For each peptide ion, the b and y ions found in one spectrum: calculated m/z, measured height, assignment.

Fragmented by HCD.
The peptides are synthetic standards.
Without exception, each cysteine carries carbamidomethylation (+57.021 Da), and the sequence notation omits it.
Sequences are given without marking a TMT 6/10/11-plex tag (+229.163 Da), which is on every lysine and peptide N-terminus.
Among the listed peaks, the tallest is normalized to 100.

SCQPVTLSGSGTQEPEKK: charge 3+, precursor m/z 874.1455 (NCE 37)
317.20 : 15 [b1]
367.27 : 16 [y2++]
376.28 : 24 [y1]
477.23 : 30 [b2]
480.32 : 100 [y4++]
544.84 : 20 [y5++]
605.29 : 97 [b3]
608.87 : 9 [y6++]
659.39 : 11 [y7++]
687.90 : 13 [y8++]
702.34 : 9 [b4]
731.42 : 7 [y9++]
733.53 : 12 [y2]
759.93 : 17 [y10++]
801.41 : 38 [b5]
803.45 : 23 [y11++]
859.99 : 11 [y12++]
902.46 : 32 [b6]
910.51 : 15 [y13++]
959.63 : 67 [y4]
1008.57 : 19 [y15++]
1015.54 : 14 [b7]
1088.67 : 13 [y5]
1102.58 : 9 [b8]
1123.08 : 3 [b17++]
1159.60 : 4 [b9]
1216.73 : 5 [y6]
1246.63 : 5 [b10]
1518.85 : 3 [y10]

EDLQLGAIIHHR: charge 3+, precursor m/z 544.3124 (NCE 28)
175.12 : 20 [y1]
225.12 : 20 [y3++]
281.66 : 20 [y4++]
312.18 : 27 [y2]
338.21 : 20 [y5++]
373.72 : 20 [y6++]
402.24 : 33 [y7++]
449.24 : 60 [y3]
458.78 : 20 [y8++]
474.24 : 33 [b2]
562.32 : 73 [y4]
587.32 : 47 [b3]
660.38 : 13 [b10++]
675.40 : 33 [y5]
715.38 : 100 [b4]
728.91 : 7 [b11++]
746.44 : 20 [y6]
803.46 : 80 [y7]
828.47 : 13 [b5]
885.49 : 20 [b6]
916.55 : 20 [y8]
956.53 : 40 [b7]
1069.61 : 13 [b8]

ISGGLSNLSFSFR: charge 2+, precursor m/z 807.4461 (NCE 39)
175.12 : 80 [y1]
322.19 : 16 [y2]
343.25 : 100 [b1]
409.22 : 12 [y3]
430.29 : 32 [b2]
487.31 : 18 [b3]
544.33 : 43 [b4]
556.29 : 9 [y4]
643.32 : 16 [y5]
657.41 : 45 [b5]
744.45 : 29 [b6]
756.40 : 12 [y6]
858.49 : 64 [b7]
870.45 : 4 [y7]
957.48 : 14 [y8]
971.57 : 20 [b8]
1058.60 : 20 [b9]
1070.56 : 4 [y9]
1127.58 : 5 [y10]
1184.61 : 21 [y11]
1205.67 : 9 [b10]
1271.64 : 80 [y12]
1292.70 : 7 [b11]

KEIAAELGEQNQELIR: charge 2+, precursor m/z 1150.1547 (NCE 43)
175.12 : 100 [y1]
288.20 : 11 [y2]
401.29 : 44 [y3]
530.33 : 13 [y4]
587.43 : 78 [b1]
635.89 : 28 [b8++]
658.39 : 13 [y5]
700.41 : 30 [b9++]
716.47 : 82 [b2]
764.44 : 13 [b10++]
772.43 : 11 [y6]
821.46 : 10 [b11++]
829.55 : 38 [b3]
885.49 : 4 [b12++]
900.49 : 16 [y7]
900.59 : 26 [b4]
971.63 : 25 [b5]
1086.55 : 11 [y9]
1100.67 : 26 [b6]
1199.64 : 21 [y10]
1213.76 : 10 [b7]
1470.75 : 11 [y13]